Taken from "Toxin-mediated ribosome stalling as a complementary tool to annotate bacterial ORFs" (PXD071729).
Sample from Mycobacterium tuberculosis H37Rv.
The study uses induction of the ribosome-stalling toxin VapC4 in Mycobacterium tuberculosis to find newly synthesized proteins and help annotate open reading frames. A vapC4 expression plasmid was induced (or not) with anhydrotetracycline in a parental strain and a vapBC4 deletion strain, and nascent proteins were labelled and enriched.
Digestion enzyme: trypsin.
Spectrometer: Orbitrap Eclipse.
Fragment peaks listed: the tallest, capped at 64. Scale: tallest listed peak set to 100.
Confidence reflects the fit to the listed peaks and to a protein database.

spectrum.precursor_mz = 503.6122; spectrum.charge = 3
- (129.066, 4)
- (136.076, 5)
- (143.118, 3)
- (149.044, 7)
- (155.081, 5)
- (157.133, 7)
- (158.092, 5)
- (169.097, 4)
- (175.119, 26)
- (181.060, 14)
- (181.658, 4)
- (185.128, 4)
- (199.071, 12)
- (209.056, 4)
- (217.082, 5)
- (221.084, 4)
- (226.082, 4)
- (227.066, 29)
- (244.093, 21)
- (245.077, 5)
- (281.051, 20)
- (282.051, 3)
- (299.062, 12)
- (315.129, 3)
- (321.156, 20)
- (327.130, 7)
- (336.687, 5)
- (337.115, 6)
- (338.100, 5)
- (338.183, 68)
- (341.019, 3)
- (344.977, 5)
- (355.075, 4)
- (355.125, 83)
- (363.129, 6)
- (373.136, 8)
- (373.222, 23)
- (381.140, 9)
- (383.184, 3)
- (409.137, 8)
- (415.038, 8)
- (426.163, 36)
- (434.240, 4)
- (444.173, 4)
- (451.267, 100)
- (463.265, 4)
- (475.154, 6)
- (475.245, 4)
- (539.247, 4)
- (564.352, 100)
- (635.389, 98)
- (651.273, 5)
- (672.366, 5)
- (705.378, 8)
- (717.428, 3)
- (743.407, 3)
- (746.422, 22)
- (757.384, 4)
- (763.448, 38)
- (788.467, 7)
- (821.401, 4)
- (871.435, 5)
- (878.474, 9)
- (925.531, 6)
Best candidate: VDQLQHATEALRK (fairly confident, 90%)
Formula: C64H109N21O21
Precursor error: +2.7 ppm
Matched intensity: 3%
Backbone bonds with an ion: 4 of 12
Source protein: Mycoketide-CoA synthase (pks12, I6XD69)
Protein positions: 2-14
Neutral mass: 1507.815 Da
Residues whose order the peaks leave open: D2-Q5, T8-K13
Fragment matches: 717.428 = y6, 788.467 = y7, 925.531 = y8, 463.265 = y8 2+, 705.378 = y12 2+